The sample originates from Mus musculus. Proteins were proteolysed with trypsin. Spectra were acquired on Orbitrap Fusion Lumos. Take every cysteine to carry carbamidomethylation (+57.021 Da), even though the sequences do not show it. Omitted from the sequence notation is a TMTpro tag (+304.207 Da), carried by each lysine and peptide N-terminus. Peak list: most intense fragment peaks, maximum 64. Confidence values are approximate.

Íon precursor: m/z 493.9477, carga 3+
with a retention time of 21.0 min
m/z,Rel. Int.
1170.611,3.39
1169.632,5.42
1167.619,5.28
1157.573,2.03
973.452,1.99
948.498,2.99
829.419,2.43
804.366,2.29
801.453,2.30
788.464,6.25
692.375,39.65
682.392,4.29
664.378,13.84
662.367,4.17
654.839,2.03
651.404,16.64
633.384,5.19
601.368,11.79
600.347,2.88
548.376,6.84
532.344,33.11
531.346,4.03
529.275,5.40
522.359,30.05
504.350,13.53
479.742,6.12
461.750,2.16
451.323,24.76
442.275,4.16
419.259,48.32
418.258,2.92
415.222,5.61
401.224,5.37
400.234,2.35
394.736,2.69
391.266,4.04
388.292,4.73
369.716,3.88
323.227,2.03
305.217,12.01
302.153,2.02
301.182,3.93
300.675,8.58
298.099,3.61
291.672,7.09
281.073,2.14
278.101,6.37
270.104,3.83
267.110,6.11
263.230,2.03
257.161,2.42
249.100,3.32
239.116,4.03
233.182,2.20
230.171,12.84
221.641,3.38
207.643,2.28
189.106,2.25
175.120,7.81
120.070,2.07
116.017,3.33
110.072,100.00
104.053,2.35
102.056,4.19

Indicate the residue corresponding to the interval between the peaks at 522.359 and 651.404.
The two peaks differ by 129.045; this matches glutamate (E), residue mass 129.043.

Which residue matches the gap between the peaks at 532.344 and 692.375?
Spacing 160.031 -> cysteine (C) with carbamidomethylation, residue mass 160.031.

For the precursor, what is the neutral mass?
1478.821 Da. Working: subtract the proton mass 1.00728 from the m/z, then multiply by 3.

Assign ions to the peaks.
{"102.056": "immonium E", "110.072": "immonium H", "239.116": "internal HE-CO", "249.100": "internal HE-H2O", "267.110": "internal HE", "270.104": "internal CH-CO", "298.099": "internal CH", "305.217": "cleaved tag", "391.266": "a1+", "394.736": "y4++", "415.222": "b4++", "419.259": "b1+", "451.323": "y1+", "479.742": "b5++", "504.350": "a2+", "522.359": "y2+", "532.344": "b2+", "633.384": "y3-H2O+", "651.404": "y3+", "664.378": "a3+", "692.375": "b3+", "788.464": "y4+", "948.498": "y5+"}

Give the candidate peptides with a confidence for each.
NICHEAK
Posterior probability: 0.99

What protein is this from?
Clustered mitochondria protein homolog (Cluh, Q5SW19), residues 899 to 905.